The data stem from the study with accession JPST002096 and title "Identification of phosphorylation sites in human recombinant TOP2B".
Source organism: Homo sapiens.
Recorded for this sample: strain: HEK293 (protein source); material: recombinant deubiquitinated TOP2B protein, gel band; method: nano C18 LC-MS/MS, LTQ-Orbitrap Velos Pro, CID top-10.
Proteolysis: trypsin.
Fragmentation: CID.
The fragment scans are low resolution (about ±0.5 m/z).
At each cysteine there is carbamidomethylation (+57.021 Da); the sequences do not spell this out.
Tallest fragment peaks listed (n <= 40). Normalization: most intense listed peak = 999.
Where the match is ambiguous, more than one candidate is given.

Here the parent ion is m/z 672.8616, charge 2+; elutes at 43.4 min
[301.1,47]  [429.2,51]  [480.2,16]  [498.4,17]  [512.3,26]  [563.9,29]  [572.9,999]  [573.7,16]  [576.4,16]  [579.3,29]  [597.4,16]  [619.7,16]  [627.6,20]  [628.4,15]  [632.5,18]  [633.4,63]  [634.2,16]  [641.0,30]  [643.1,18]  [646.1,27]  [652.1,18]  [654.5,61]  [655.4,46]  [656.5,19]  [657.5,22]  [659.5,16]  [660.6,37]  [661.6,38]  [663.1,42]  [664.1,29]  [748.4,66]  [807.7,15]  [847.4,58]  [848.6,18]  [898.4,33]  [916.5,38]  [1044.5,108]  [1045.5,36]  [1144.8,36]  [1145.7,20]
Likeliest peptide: SIPSLVDGFKPGQ
Reliability: firm
Mods: none
Chemical formula: C61H97N15O19
Calculated mass: 1343.7085 Da
Mass error: +0.1 ppm
Intensity explained: 72%
Protein match: DNA topoisomerase 2-beta (TOP2B, Q02880)
Residues: 735-747
Observed mass: 1343.709 Da
Order not fixed by the main ion series: S1-I2, P3-L5, P11-Q13
Labelled peaks: y3 = 301.1, y4 = 429.2, y11-H2O++ = 563.9, y11++ = 572.9, y5 = 576.4, b6-H2O = 579.3, b6 = 597.4, y6 = 633.4, y6 13C = 634.2, y7 = 748.4, y8 = 847.4, y8 13C = 848.6, b9-H2O = 898.4, b9 = 916.5, b10 = 1044.5, b10 13C = 1045.5